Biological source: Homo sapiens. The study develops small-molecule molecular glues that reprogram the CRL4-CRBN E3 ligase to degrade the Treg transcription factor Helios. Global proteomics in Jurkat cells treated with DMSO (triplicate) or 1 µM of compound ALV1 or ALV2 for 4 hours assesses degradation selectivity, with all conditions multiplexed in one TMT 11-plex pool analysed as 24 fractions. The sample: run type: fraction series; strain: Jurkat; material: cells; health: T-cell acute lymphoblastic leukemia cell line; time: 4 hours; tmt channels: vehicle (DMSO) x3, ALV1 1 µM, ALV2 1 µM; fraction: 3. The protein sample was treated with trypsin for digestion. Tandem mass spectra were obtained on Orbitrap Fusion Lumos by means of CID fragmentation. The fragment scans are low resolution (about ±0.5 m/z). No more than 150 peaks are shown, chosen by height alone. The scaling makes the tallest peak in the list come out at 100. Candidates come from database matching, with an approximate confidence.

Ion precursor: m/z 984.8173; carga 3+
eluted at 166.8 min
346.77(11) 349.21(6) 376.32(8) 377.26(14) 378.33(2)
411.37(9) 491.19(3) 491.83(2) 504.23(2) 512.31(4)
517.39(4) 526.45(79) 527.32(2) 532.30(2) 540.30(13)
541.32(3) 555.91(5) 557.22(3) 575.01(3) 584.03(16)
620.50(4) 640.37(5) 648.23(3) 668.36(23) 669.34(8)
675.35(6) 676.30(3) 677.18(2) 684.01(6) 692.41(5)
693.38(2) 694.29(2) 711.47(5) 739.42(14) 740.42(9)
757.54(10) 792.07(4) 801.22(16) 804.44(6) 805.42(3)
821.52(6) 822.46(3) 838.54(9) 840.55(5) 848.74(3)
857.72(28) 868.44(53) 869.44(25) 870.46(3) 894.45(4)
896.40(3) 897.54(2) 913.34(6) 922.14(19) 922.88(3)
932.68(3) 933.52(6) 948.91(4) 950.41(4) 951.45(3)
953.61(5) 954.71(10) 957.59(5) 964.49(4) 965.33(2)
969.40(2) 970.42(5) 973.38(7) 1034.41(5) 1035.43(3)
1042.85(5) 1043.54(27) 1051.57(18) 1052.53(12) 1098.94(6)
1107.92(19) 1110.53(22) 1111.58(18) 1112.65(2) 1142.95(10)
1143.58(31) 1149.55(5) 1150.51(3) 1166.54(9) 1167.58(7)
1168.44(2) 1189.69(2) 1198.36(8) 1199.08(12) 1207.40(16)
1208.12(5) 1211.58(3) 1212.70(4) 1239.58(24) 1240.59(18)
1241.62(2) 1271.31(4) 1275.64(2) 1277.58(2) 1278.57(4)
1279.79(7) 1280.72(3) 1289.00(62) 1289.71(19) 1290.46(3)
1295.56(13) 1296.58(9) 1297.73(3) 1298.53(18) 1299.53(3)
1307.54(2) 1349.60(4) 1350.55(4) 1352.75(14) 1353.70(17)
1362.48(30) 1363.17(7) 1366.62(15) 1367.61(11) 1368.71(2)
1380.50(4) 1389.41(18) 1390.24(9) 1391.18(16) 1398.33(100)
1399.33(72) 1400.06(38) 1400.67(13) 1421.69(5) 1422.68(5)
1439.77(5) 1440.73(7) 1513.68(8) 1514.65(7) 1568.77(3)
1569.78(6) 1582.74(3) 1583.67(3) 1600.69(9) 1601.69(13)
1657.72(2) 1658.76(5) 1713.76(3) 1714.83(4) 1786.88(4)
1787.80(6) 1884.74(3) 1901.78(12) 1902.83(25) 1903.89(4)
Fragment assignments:
ion	m/z
y3²⁺	346.77
a1	349.21
y1	376.32
b1	377.26
b1 13C	378.33
y4²⁺	411.37
a2	512.31
y6²⁺	526.45
y2	532.30
b2	540.30
b2 13C	541.32
y7²⁺	584.03
a3	640.37
b3	668.36
b3 13C	669.34
y3	692.41
y3 13C	693.38
b4	739.42
y10²⁺	757.54
y11²⁺	801.22
y4-NH3	804.44
y4-NH3 13C	805.42
y4	821.52
y4 13C	822.46
y12²⁺	857.72
b5	868.44
b5 13C	869.44
y13²⁺	922.14
y5	950.41
b6-NH3	964.49
b6-NH3 13C	965.33
y6	1051.57
y6 13C	1052.53
y16²⁺	1107.92
b7	1110.53
b7 13C	1111.58
y17²⁺	1142.95
y7-NH3	1149.55
y7-NH3 13C	1150.51
y7	1166.54
y7 13C	1167.58
y18²⁺	1207.40
b8	1239.58
b8 13C	1240.59
y8-H2O	1277.58
y8-NH3	1278.57
b19²⁺ or y19²⁺	1289.00
y8	1295.56
y8 13C	1296.58
y9-NH3	1349.60
y9-NH3 13C	1350.55
b9	1352.75
y9	1366.62
y9 13C	1367.61
b10-H2O	1421.69
b10	1439.77
y10	1513.68
y10 13C	1514.65
b11-H2O	1568.77
y11-H2O	1582.74
y11	1600.69
y12	1713.76
b13	1786.88
b14	1901.78
Best candidate: (+229.16)-FYQAELEELSFAEDTEEC(+57.02)RK(+229.16)
Confidence in the match: 99%
PTMs: a TMT 6/10/11-plex tag on the N-terminus, carbamidomethylation on C18 and a TMT 6/10/11-plex tag on K20
Molecular formula: C124[13C]8H200N28[15N]2O44S
Share of listed intensity explained: 51%
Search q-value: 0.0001
From protein: Serpin B8 (SERPINB8, P50452)
Residues: 111-130
Measured neutral mass: 2951.430 Da